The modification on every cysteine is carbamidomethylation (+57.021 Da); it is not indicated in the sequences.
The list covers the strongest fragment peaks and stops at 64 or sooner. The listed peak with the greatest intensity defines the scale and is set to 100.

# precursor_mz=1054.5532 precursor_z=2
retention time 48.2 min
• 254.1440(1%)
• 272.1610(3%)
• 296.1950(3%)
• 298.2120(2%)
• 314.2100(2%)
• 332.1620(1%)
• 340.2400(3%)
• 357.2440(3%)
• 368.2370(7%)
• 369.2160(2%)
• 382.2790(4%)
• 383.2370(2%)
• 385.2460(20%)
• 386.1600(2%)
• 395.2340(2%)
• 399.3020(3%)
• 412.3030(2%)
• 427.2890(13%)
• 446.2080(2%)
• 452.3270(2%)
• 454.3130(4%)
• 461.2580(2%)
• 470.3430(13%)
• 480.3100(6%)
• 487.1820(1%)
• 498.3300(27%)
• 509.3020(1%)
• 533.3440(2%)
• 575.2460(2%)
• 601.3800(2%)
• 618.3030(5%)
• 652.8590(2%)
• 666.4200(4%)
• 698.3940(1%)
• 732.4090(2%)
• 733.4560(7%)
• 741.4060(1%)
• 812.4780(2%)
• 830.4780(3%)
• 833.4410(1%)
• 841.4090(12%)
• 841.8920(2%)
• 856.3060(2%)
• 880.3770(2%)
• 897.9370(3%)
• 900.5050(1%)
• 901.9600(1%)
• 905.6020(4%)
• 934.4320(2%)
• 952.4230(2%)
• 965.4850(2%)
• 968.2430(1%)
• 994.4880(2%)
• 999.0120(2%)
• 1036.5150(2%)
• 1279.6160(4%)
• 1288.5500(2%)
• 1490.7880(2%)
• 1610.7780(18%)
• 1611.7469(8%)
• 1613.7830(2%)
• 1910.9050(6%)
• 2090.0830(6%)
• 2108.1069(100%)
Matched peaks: 618.3030 = y(5), 1036.5150 = y(9), 1279.6160 = y(11) +NE, 1610.7780 = y(14) +PAY, 841.4090 = y(15)^2+ +A, 897.9370 = y(16)^2+ +I, 314.2100 = b(3) +LSL, 427.2890 = b(4) +I, 498.3300 = b(5) +A, 666.4200 = b(7) +PA, 1490.7880 = b(14), 296.1950 = b(3)-H2O, 480.3100 = b(5)-H2O, 298.2120 = internal-LIA, 332.1620 = internal-PAY, 385.2460 = internal-SLIA, 575.2460 = internal-PAYNE
Likeliest peptide: LSLIAPAYNEGFTIEENVK
Match probability: 0.90
Chemical formula: C96H150N22O31
Calculated monoisotopic mass: 2107.0837 Da
Precursor error: +3.8 ppm
Backbone bonds with an ion: 7 of 18
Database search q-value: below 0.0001
Taxon: Flavobacterium johnsoniae
Residues the ladder does not order: L1-L3, P6-A7, N9-E10, G11-I14, E15-K19

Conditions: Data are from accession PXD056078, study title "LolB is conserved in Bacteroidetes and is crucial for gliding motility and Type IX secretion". organism=Flavobacterium johnsoniae. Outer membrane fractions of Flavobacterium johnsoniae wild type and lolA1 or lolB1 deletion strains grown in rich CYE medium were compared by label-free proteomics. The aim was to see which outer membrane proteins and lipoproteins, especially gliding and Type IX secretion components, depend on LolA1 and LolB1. Enzyme: trypsin. Acquisition instrument: timsTOF Pro.